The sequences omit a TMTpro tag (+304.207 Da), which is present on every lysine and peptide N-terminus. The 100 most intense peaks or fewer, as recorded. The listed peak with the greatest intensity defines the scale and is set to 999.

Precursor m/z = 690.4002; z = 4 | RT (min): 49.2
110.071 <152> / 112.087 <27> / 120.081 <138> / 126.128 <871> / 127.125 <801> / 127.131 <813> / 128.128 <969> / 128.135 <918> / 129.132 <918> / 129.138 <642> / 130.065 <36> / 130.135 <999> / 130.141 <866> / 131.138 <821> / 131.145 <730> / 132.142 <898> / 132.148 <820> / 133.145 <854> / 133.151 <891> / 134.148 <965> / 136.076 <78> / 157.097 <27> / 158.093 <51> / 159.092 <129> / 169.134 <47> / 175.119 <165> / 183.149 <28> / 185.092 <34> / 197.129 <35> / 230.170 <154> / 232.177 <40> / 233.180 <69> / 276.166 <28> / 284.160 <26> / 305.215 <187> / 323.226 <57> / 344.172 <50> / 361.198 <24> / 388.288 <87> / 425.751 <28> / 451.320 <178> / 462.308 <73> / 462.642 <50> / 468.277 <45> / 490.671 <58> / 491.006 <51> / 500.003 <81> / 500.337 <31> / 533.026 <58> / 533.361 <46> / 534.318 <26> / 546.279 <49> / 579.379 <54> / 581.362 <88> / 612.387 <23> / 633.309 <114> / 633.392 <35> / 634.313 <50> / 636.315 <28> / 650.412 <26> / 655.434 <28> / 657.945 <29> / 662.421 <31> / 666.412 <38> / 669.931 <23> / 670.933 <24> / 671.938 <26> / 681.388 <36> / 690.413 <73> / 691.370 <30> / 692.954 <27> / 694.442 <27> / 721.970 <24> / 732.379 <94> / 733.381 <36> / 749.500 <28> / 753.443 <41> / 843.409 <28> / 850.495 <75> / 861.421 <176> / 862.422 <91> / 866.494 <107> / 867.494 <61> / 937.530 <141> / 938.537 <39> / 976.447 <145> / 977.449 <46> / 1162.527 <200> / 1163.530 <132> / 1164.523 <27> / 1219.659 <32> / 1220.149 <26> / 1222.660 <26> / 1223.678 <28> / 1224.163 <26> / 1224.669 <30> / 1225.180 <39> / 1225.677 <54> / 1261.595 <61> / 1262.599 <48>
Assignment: KKTNLVWDEVSGQWR
ID confidence: 99%
Also possible: n/a
Mods: only the fixed ones
Formula: C107[13C]21H203N27[15N]6O33
Theoretical neutral mass: 2757.5748 Da
Mass error: -1.1 ppm
Protein match: Ribosome biogenesis regulatory protein homolog (RRS1, Q15050)
Species: Homo sapiens
Assignments: 175.12 y1, 361.20 y2, 546.28 y4, 633.31 y5, 732.38 y6, 861.42 y7, 976.45 y8, 1162.53 y9, 1261.60 y10, 692.95 b4++, 462.31 b4+++, 749.50 b5++, 500.00 b5+++, 533.03 b6+++, 633.39 b8+++, 158.09 y1-NH3, 344.17 y2-NH3, 843.41 y7-H2O, 112.09 R-NH3 immonium, 159.09 W immonium, 305.22 tag ion, 126.13 tag reporter, 127.13 tag reporter, 127.13 tag reporter, 128.13 tag reporter, 128.14 tag reporter, 129.13 tag reporter, 129.14 tag reporter, 130.14 tag reporter, 130.14 tag reporter, 131.14 tag reporter, 131.15 tag reporter, 132.14 tag reporter, 132.15 tag reporter, 133.15 tag reporter, 133.15 tag reporter, 134.15 tag reporter, 462.64 b4+++ isotope, 500.34 b5+++ isotope, 533.36 b6+++ isotope, 634.31 y5 isotope, 733.38 y6 isotope, 862.42 y7 isotope, 977.45 y8 isotope, 1163.53 y9 isotope, 1262.60 y10 isotope

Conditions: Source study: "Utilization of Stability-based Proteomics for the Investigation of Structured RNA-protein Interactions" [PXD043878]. Taxonomy: Homo sapiens. The sample: strain: LNCaP; material: nuclear lysate. The digest was prepared with trypsin. The fragmentation method was HCD, and the measurements were made on Orbitrap Exploris 480.